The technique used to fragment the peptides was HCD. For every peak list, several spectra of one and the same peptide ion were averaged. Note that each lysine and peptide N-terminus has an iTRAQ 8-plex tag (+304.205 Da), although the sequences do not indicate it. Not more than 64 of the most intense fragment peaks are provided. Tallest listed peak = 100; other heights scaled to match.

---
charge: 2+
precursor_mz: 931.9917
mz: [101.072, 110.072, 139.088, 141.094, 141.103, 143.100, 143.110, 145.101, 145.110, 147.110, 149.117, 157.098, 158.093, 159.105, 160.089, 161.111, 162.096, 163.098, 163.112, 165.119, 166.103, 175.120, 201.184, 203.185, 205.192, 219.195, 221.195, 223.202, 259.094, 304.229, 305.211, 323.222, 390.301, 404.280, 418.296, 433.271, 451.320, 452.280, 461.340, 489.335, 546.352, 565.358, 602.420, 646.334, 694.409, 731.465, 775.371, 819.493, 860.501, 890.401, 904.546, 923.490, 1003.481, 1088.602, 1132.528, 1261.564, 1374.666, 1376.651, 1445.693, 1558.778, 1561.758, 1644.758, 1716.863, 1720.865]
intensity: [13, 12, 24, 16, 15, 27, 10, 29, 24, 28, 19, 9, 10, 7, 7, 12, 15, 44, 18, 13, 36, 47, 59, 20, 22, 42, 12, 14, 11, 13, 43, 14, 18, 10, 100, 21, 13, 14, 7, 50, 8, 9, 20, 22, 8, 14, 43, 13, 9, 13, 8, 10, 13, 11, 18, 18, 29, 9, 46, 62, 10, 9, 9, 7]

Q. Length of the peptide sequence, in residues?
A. Length: 13 residues.

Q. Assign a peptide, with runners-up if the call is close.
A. LALEELDESQQQR, probability 0.99

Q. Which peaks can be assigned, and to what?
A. 418.296 is b1, 489.335 is b2, 175.120 is y1, 1445.693 is y12, 305.211 is intact tag, 775.371 is y6, 1374.666 is y11, 646.334 is y5, 602.420 is b3, 390.301 is a1, 1132.528 is y9, 1261.564 is y10, 731.465 is b4, 1003.481 is y8, 101.072 is immonium Q, 890.401 is y7, 1088.602 is b7, 923.490 is p-NH3 2+, 158.093 is y1-NH3, 860.501 is b5, 461.340 is a2

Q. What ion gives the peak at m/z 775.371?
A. Ion y6 is the peak at m/z 775.371: the last 6 residues (ESQQQR), charge 1+.